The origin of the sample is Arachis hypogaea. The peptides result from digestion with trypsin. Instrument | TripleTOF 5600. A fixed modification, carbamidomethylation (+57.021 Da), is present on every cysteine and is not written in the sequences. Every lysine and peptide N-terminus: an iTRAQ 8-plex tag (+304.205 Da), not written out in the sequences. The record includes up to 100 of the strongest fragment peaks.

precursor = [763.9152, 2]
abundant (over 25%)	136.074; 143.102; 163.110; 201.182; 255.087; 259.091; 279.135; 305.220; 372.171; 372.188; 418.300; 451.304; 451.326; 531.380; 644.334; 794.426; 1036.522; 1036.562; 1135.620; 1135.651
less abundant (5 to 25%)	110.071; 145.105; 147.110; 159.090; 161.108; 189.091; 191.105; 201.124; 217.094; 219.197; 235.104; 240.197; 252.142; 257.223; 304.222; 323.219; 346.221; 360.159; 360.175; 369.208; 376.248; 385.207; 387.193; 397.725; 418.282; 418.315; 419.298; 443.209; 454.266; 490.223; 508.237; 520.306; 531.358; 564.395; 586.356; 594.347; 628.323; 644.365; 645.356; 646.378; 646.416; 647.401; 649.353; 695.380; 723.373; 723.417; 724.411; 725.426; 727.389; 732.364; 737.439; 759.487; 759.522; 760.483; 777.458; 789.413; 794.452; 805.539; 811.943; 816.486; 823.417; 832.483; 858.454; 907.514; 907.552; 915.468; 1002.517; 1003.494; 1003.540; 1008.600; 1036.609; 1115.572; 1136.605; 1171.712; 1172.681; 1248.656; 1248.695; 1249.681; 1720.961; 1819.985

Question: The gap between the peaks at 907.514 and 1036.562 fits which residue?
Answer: A gap of 129.048 fits glutamate (E), residue mass 129.043.

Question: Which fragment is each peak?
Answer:
y2 +PY: 279.135
b1 +A: 376.248
b3 +FA: 594.347
b5 +EA: 794.426
b6 +L: 907.514
b7 +E: 1036.562
b8 +V: 1135.620
b9 +I: 1248.695
y8-18: 915.468
Imm-Y: 136.074

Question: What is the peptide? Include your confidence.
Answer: AFAEALEVIPY [confident]

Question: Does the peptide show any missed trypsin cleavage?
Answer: No.

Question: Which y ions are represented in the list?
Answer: y2.

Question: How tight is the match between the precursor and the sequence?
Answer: The deviation from the calculated m/z of 763.9240 is -11.6 ppm.